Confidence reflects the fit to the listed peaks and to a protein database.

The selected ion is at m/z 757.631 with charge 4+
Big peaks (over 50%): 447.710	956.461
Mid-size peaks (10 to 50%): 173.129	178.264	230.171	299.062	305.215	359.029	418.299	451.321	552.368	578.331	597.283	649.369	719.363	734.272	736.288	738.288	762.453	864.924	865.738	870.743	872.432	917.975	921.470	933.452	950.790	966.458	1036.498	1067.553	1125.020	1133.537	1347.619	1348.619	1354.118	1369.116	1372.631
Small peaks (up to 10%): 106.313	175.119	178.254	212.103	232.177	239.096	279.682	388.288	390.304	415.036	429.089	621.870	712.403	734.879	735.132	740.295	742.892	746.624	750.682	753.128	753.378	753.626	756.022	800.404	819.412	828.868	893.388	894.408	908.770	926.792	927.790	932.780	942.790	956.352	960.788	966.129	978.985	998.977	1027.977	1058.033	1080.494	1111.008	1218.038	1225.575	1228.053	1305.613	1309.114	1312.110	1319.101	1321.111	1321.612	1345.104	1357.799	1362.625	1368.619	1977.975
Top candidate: (+304.21)-LC(+57.02)AIPNLRENYGELADC(+57.02)C(+57.02)TK(+304.21), carrying a sodium ion in place of a proton (+21.982 Da) at an undetermined site
How sure: 0.90
Protein match: Albumin (Alb, P07724) | Residues: 98-117 | Precursor neutral mass: 3026.495 Da
What each peak is: {"tag ion": 305.215, "a1": 390.304, "b1": 418.299, "y1": 451.321, "y2": 552.368, "b2": 578.331, "y7++": 597.283, "b8++": 621.870, "b3": 649.369, "y3": 712.403, "precursor-H2O++++": 753.128, "precursor-NH3++++": 753.378, "precursor-NH3++++ iso1": 753.626, "y16+++": 756.022, "b4": 762.453, "y11++": 828.868, "y19+++": 870.743, "y4": 872.432, "y12++": 893.388, "b13++": 917.975, "y14++": 1027.977, "y16-NH3++": 1125.020, "y16++": 1133.537, "y19++": 1305.613}

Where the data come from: The biological material was derived from Mus musculus. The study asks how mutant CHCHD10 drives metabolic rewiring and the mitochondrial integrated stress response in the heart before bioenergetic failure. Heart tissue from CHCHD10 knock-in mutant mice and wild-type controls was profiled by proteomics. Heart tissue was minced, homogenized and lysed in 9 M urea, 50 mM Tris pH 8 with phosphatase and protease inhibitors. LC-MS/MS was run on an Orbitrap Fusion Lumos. Experimental condition: material: heart. Proteolysis: trypsin. Setup: Orbitrap Fusion Lumos, HCD.